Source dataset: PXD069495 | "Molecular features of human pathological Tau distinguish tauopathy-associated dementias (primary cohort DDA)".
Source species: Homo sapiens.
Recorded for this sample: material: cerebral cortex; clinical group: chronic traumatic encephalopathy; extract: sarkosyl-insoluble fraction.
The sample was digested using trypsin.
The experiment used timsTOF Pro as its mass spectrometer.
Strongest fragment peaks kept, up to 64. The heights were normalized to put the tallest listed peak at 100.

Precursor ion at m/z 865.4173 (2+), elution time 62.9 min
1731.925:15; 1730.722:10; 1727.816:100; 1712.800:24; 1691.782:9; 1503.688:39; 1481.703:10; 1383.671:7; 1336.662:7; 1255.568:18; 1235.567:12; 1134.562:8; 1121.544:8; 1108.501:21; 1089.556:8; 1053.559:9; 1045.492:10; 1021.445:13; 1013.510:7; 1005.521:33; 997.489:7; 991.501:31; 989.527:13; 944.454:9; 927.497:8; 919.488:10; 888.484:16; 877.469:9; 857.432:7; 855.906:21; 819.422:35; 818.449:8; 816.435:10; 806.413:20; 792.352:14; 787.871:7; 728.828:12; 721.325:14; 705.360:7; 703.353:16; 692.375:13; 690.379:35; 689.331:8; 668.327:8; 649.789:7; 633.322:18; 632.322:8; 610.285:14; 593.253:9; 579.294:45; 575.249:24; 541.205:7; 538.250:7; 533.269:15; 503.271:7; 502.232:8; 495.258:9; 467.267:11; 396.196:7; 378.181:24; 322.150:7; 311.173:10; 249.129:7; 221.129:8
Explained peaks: 322.150 y2, 579.294 y5, 692.375 y6, 806.413 y7, 877.469 y8, 991.501 y9, 1235.567 y11, 1481.703 y13, 396.196 b3, 495.258 b4, 610.285 b5, 927.497 y9-CH4SO, 378.181 b3-H2O, 721.325 b6-H2O, 1021.445 b9-NH3, 221.129 a2, 467.267 a4
Candidate: FTFVDENANLGTVM[Oxidation]R
Posterior probability: 99%
Chemical formula: C75H116N20O25S | Precursor mass error: +3.4 ppm | Bonds covered: 10 of 14 | Protein match: Nicotinamide/nicotinic acid mononucleotide adenylyltransferase 2 (NMNAT2, Q9BZQ4) | Residues: 173-187 | Precursor neutral mass: 1728.820 Da | Order not shown by the fragments: F1-T2, G11-V13, M14-R15